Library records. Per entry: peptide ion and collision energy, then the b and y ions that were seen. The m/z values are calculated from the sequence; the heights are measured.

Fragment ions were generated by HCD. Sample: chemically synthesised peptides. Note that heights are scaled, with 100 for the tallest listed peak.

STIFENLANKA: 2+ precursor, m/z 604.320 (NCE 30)
189.087: 37.99 (b2)
218.150: 15.00 (y2)
302.171: 15.00 (b3)
332.193: 25.00 (y3)
403.230: 25.00 (y4)
449.239: 4.00 (b4)
453.738: 4.00 (y8++)
510.280: 6.00 (y9++)
516.314: 11.00 (y5)
578.282: 2.00 (b5)
630.357: 26.00 (y6)
692.325: 2.00 (b6)
759.400: 47.00 (y7)
805.409: 5.00 (b7)
906.468: 100.00 (y8)
1019.552: 27.00 (y9)

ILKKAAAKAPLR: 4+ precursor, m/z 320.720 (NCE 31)
175.119: 32.01 (y1)
193.132: 37.99 (y3++)
227.175: 2.00 (b2)
228.650: 4.00 (y4++)
242.186: 7.00 (b4++)
288.203: 26.00 (y2)
292.698: 6.00 (y5++)
313.223: 1.00 (b6++)
328.216: 4.00 (y6++)
351.901: 3.00 (y10+++)
363.735: 8.00 (y7++)
385.256: 100.00 (y3)
389.596: 8.00 (y11+++)
399.253: 14.00 (y8++)
412.789: 1.00 (b8++)
456.293: 54.98 (y4)
463.301: 30.00 (y9++)
527.348: 17.00 (y10++)
584.388: 16.00 (y5)
655.425: 9.00 (y6)
726.462: 11.00 (y7)
797.499: 16.00 (y8)
925.594: 2.00 (y9)

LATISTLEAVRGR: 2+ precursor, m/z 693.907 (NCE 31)
175.119: 17.71 (y1)
185.128: 56.25 (b2)
232.140: 30.20 (y2)
286.176: 89.60 (b3)
451.264: 16.66 (y8++)
494.780: 27.08 (y9++)
551.322: 38.55 (y10++)
558.347: 44.80 (y5)
601.846: 100.00 (y11++)
637.365: 54.15 (y12++)
687.390: 18.75 (y6)
800.474: 29.17 (y7)
901.521: 25.00 (y8)
988.553: 77.10 (y9)
1101.637: 13.54 (y10)

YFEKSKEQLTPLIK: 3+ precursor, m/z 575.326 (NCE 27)
147.113: 32.01 (y1)
260.197: 11.00 (y2)
311.139: 31.01 (b2)
440.182: 6.00 (b3)
456.727: 5.00 (b7++)
470.334: 24.00 (y4)
520.756: 8.00 (b8++)
571.381: 18.01 (y5)
577.298: 6.00 (b9++)
578.850: 17.00 (y10++)
627.822: 14.00 (b10++)
642.898: 33.01 (y11++)
676.348: 11.00 (b11++)
684.465: 12.00 (y6)
707.419: 100.00 (y12++)
732.890: 26.00 (b12++)
780.953: 39.99 (y13++)
789.432: 24.00 (b13++)
812.524: 6.00 (y7)

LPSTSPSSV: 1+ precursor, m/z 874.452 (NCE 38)
118.086: 3.00 (y1)
205.118: 24.00 (y2)
211.144: 39.99 (b2)
292.150: 18.01 (y3)
298.176: 21.00 (b3)
389.203: 100.00 (y4)
399.224: 9.00 (b4)
476.235: 18.01 (y5)
486.256: 11.00 (b5)
670.341: 1.00 (b7)
761.368: 8.00 (y8)

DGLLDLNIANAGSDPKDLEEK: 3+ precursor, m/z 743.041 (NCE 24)
147.113: 1.00 (y1)
173.056: 3.00 (b2)
276.155: 4.00 (y2)
286.140: 60.01 (b3)
399.224: 11.00 (b4)
429.732: 5.00 (y7++)
514.251: 10.00 (b5)
518.282: 3.00 (y4)
559.272: 2.00 (y10++)
594.791: 2.00 (y11++)
627.335: 5.00 (b6)
633.309: 1.00 (y5)
651.812: 7.00 (y12++)
687.331: 29.00 (y13++)
741.378: 3.00 (b7)
743.873: 20.00 (y14++)
800.894: 38.99 (y15++)
854.462: 3.00 (b8)
857.436: 37.99 (y16++)
858.457: 28.00 (y7)
914.950: 100.00 (y17++)
971.492: 72.02 (y18++)
973.484: 1.00 (y8)
1117.537: 5.00 (y10)
1188.574: 2.00 (y11)
1302.617: 3.00 (y12)
1373.654: 4.00 (y13)

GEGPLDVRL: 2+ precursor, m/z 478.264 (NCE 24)
132.102: 2.00 (y1)
187.071: 23.00 (b2)
244.093: 9.00 (b3)
288.203: 7.00 (y2)
356.721: 41.99 (y6++)
385.232: 100.00 (y7++)
387.271: 17.00 (y3)
412.717: 3.00 (b8++)
449.753: 3.00 (y8++)
454.230: 2.00 (b5)
502.298: 24.00 (y4)
569.257: 2.00 (b6)
615.382: 14.00 (y5)
668.325: 2.00 (b7)
712.435: 17.00 (y6)
769.457: 52.98 (y7)

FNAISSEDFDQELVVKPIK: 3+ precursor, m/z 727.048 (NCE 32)
147.113: 12.00 (y1)
260.197: 4.00 (y2)
262.119: 100.00 (b2)
333.156: 72.02 (b3)
357.250: 66.02 (y3)
446.240: 4.00 (b4)
485.345: 37.99 (y4)
527.337: 1.00 (y9++)
533.272: 2.00 (b5)
584.413: 20.00 (y5)
584.850: 2.00 (y10++)
658.385: 7.00 (y11++)
683.481: 21.00 (y6)
715.898: 7.00 (y12++)
780.419: 7.00 (y13++)
796.565: 16.00 (y7)
823.935: 12.00 (y14++)
864.373: 1.00 (b8)
867.451: 40.99 (y15++)
923.993: 10.00 (y16++)
925.608: 13.00 (y8)
959.512: 9.00 (y17++)
1053.667: 11.00 (y9)
1168.694: 15.00 (y10)
1315.762: 7.00 (y11)
1430.789: 7.00 (y12)
1559.832: 2.00 (y13)
1646.864: 1.00 (y14)
1733.896: 3.00 (y15)